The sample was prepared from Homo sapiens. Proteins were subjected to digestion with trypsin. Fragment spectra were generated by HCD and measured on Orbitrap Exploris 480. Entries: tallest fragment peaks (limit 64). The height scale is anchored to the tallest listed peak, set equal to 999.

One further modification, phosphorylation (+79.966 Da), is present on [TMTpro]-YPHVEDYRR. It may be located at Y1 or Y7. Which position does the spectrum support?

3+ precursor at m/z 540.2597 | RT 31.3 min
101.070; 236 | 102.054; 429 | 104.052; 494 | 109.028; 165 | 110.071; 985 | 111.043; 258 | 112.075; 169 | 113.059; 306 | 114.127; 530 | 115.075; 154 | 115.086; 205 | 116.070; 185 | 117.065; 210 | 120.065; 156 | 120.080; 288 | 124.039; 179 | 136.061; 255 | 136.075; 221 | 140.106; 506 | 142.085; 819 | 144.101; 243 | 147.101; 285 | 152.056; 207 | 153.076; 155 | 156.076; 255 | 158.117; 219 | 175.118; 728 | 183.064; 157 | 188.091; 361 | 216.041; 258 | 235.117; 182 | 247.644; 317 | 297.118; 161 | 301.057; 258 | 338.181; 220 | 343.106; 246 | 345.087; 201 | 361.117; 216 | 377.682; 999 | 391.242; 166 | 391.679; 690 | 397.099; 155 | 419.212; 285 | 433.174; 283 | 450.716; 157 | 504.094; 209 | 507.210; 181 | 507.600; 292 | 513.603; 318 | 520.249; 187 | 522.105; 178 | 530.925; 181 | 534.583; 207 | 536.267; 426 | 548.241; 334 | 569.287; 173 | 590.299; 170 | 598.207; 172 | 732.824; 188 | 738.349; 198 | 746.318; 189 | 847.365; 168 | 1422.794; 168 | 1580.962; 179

The modification must be on Y1, not on Y7, to fit b(3)++ at 391.679, y(8)++ at 536.267 and b(1) at 548.241. Assigned site Y1: [TMTpro]-Y[Phospho]PHVEDYRR.

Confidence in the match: 95%
Explained peaks: 102.05 immonium E; 110.07 immonium H; 136.08 immonium Y; 175.12 y(1); 216.04 immonium Y(ph); 247.64 y(3)++; 391.68 b(3)++; 419.21 y(6)++; 507.60 precursor-H3PO4+++; 520.25 a(1); 534.58 precursor-NH3+++; 536.27 y(8)++; 548.24 b(1); 738.35 y(5)